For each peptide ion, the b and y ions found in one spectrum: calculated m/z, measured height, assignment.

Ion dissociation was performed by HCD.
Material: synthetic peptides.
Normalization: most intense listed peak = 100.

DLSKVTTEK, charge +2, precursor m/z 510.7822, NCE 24
147.113,26% y1
229.118,33% b2
276.155,6% y2
316.150,10% b3
353.211,3% y6++
377.203,6% y3
396.727,73% y7++
444.245,7% b4
453.269,59% y8++
478.251,18% y4
543.314,10% b5
577.319,44% y5
644.361,6% b6
705.414,25% y6
745.409,2% b7
792.446,100% y7
874.452,16% b8

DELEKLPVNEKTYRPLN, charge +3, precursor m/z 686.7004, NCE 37
133.061,12% y1
245.077,100% b2
246.145,2% y2
343.198,11% y3
358.161,21% b3
413.221,1% b7++
446.256,6% y7++
487.203,11% b4
499.299,8% y4
510.777,2% y8++
567.799,14% y9++
615.298,5% b5
617.333,6% y10++
648.346,3% b11++
662.362,27% y5
665.859,52% y11++
722.401,16% y12++
728.383,29% b6
763.410,76% y6
786.449,11% y13++
825.435,3% b7
850.970,7% y14++
891.505,29% y7
907.512,2% y15++
924.504,3% b8
1020.547,12% y8
1134.590,18% y9
1233.659,5% y10
1330.711,20% y11

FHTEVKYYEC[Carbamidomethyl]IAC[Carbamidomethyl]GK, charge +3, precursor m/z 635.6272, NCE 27
147.113,53% y1
204.134,17% y2
285.135,78% b2
364.165,12% y3
386.182,8% b3
435.202,17% y4
453.229,7% b7++
515.225,6% b4
548.286,8% y5
599.282,26% b9++
646.294,12% y10++
679.298,6% b10++
695.828,13% y11++
708.317,31% y6
771.358,6% b12++
810.873,100% y13++
837.359,24% y7
879.403,6% y14++
1000.423,15% y8
1163.486,18% y9
1291.581,6% y10

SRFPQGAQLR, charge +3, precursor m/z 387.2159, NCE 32
175.119,100% y1
244.140,22% b2
288.203,14% y2
391.209,40% b3
416.262,17% y3
487.299,11% y4
544.320,39% y5
672.379,8% y6

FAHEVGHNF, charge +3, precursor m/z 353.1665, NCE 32
166.086,100% y1
280.129,27% y2
356.172,89% b3
417.188,31% y3
420.193,57% y7++
455.712,27% y8++
474.210,51% y4
573.278,18% y5
641.304,27% b6
702.321,37% y6

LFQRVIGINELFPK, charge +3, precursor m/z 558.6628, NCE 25
147.113,2% y1
244.166,18% y2
261.160,15% b2
273.163,3% b4++
322.698,12% b5++
374.205,4% y6++
379.240,7% b6++
389.218,1% b3
391.234,9% y3
407.750,8% b7++
430.747,3% y7++
459.258,2% y8++
464.292,3% b8++
504.318,9% y4
515.800,2% y9++
521.314,5% b9++
545.319,3% b4
585.835,7% b10++
633.361,10% y5
642.377,3% b11++
643.385,9% y11++
644.388,22% b5
707.414,100% y12++
715.911,2% b12++
747.404,37% y6
757.472,8% b6
780.948,49% y13++
814.493,26% b7
860.488,4% y7
917.509,33% y8
927.577,7% b8
1030.593,4% y9
1041.620,1% b9
1170.663,4% b10
1283.747,1% b11

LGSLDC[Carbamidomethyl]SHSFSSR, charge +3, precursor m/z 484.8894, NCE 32
171.113,31% b2
175.119,12% y1
258.145,12% b3
262.151,7% y2
349.183,15% y3
360.675,11% y6++
404.191,8% y7++
484.206,42% y8++
496.251,22% y4
541.720,74% y9++
583.283,58% y5
598.262,35% y10++
641.778,43% y11++
646.286,1% b6
670.288,100% y12++
720.342,33% y6
807.374,34% y7
967.405,24% y8
1082.432,29% y9
1195.516,2% y10

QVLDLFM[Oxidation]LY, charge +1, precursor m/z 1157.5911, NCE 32
228.134,56% b2
341.218,35% b3
442.201,21% y3
456.245,100% b4
569.329,36% b5
716.398,24% b6
863.433,38% b7